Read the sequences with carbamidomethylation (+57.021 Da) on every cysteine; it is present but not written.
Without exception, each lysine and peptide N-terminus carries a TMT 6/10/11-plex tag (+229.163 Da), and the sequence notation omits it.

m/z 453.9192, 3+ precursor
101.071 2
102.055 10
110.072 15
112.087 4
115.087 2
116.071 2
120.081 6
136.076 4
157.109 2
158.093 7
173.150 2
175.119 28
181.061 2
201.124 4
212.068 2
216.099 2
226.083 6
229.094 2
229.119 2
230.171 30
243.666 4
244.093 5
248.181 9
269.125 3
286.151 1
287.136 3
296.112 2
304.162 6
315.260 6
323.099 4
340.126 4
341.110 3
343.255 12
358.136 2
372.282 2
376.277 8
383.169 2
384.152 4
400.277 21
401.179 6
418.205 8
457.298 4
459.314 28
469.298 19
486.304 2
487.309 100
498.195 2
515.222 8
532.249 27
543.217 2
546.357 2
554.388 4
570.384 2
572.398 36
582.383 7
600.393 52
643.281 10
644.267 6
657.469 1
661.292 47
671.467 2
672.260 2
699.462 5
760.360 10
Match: LGSLVENNER, 99%
Calculated monoisotopic mass: 1358.7357 Da
Error: +0.1 ppm
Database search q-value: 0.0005
Neutral mass: 1358.736 Da
Order taken from the database: none
Peak labels: 102.055 -> imm. E | 112.087 -> imm. R-NH3 | 157.109 -> y1-H2O | 158.093 -> y1-NH3 | 175.119 -> y1 | 201.124 -> SL internal | 216.099 -> EN-CO internal | 226.083 -> EN-H2O internal | 229.094 -> NN internal | 229.119 -> VE internal | 230.171 -> intact tag | 244.093 -> EN internal | 286.151 -> y2-H2O | 287.136 -> y2-NH3 | 304.162 -> y2 | 315.260 -> a1 | 340.126 -> ENN-H2O internal | 343.255 -> b1 | 358.136 -> ENN internal | 372.282 -> a2 | 400.277 -> b2 | 401.179 -> y3-NH3 | 418.205 -> y3 | 459.314 -> a3 | 469.298 -> b3-H2O | 487.309 -> b3 | 515.222 -> y4-NH3 | 532.249 -> y4 | 572.398 -> a4 | 582.383 -> b4-H2O | 600.393 -> b4 | 643.281 -> y5-H2O | 644.267 -> y5-NH3 | 661.292 -> y5 | 671.467 -> a5 | 699.462 -> b5 | 760.360 -> y6

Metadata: Species of origin: Homo sapiens. Sample conditions: strain: iPSC line with NKX2-1 GFP and SFTPC tdTomato reporters; material: iPSC-derived alveolar epithelial type 2 cells; genotype: doxycycline-inducible KRAS G12D in AAVS1; extract: whole proteome; tmt mix: doxycycline vs vehicle. Digest: trypsin. Instrument = Q Exactive HF-X. Fragment peaks have been charge-reduced to 1+ wherever their charge could be determined.